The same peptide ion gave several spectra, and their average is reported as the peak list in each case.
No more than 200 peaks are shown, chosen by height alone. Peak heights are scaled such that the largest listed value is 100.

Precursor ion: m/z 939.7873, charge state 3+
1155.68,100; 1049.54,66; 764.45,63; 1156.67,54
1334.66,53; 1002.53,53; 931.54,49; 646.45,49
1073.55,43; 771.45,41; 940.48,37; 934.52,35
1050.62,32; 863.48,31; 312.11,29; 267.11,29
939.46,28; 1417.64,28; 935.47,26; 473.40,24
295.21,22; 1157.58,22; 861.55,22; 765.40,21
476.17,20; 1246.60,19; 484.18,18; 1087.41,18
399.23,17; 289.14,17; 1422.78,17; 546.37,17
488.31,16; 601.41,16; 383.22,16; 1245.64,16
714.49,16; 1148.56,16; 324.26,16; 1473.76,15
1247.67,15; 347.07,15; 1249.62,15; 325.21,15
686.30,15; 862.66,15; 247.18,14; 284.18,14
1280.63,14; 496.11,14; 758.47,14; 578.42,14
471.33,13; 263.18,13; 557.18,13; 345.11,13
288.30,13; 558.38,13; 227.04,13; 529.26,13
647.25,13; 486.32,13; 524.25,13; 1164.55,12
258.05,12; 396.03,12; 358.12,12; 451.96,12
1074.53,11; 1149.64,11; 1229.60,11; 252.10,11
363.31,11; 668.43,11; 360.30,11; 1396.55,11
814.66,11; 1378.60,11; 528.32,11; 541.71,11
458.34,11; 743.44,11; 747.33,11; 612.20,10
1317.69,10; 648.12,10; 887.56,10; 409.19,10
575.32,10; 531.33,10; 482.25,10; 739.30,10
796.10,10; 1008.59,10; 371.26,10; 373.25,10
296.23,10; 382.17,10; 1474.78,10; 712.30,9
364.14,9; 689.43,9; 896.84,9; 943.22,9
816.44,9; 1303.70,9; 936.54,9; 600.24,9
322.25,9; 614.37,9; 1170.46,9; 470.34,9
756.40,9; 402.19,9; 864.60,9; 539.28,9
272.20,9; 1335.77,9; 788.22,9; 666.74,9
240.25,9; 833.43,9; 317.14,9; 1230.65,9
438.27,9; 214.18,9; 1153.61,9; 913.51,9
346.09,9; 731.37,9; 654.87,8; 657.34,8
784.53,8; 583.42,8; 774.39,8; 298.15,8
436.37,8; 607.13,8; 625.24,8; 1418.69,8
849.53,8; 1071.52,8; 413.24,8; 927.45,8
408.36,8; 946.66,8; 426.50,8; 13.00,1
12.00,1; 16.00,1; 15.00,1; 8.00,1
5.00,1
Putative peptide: LAC[Carbamidomethyl]GEEVKAEAANGN[Deamidated]GPVDAVYQAINR
Match confidence: more likely than not, 65%
Lower-ranked matches: LAC[Carbamidomethyl]GEEVKAEAAN[Deamidated]GNGPVDAVYQAINR, less likely, 35%
Peak identities (first sequence): 289.14 y2; 473.40 y4; 601.41 y5; 764.45 y6; 863.48 y7; 934.52 y8; 1049.54 y9; 1148.56 y10; 1245.64 y11; 1417.64 y13; 345.11 b3; 531.33 b5; 1229.60 b12; 758.47 b15^2+; 317.14 a3; 731.37 a7; 402.19 b4 or y3; 765.40 y6 isotope; 864.60 y7 isotope; 935.47 y8 isotope; 1050.62 y9 isotope; 1149.64 y10 isotope; 1230.65 b12 isotope; 1418.69 y13 isotope

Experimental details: The sample was taken from Escherichia coli. Fragmentation type: HCD. Fragment masses are of low resolution, good to about 0.5 m/z.